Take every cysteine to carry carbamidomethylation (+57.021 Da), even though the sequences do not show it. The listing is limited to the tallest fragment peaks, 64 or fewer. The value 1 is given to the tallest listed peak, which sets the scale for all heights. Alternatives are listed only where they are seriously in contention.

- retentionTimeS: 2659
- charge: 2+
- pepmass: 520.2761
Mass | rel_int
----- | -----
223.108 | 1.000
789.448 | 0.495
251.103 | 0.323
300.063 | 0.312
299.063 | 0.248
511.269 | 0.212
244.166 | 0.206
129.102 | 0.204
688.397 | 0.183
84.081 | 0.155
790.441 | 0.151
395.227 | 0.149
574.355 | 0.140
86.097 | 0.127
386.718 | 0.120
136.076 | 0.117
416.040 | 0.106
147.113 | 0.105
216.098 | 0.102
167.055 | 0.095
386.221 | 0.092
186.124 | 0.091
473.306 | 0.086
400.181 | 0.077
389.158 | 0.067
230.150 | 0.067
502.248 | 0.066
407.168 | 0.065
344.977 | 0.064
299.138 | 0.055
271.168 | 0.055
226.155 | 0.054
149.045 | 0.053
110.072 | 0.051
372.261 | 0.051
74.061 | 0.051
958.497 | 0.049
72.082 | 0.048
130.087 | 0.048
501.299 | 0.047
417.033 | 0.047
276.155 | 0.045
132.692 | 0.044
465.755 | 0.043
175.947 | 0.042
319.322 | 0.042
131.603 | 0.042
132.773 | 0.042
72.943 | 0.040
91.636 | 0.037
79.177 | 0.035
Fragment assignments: 147.11 (y1+ +K) | 244.17 (y2+ +P) | 372.26 (y3+ +K) | 473.31 (y4+ +T) | 574.36 (y5+ +T) | 688.40 (y6+ +N) | 789.45 (y7+ +T) | 395.23 (y7++) | 251.10 (b2+ +SY) | 129.10 (y1-H2O+) | 130.09 (y1-NH3+) | 226.16 (y2-H2O+) | 386.22 (y7-H2O++) | 386.72 (y7-NH3++) | 223.11 (a2+) | 511.27 (precursor-H2O++) | 216.10 (int TN) | 230.15 (int TK) | 74.06 (imm T) | 84.08 (imm K-NH3) | 136.08 (imm Y)
Sequences that fit: {"SYTNTTKPK": "99%"}
Mods: none | Theoretical neutral mass: 1038.5346 Da | Share of listed intensity explained: 63% | Bonds covered: 7 of 8 | Observed mass: 1038.538 Da | Order not shown by the fragments: S1-Y2

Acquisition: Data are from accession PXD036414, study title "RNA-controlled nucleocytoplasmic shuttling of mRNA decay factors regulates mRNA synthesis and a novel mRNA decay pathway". The analysed material came from Saccharomyces cerevisiae. Conditions of this sample: treatment: anti-FLAG pull-down (bait Xrn1-FLAG); extract: SDS-PAGE in-gel tryptic digest. The digesting enzyme was trypsin. Acquisition details: instrument Q Exactive, fragmentation HCD.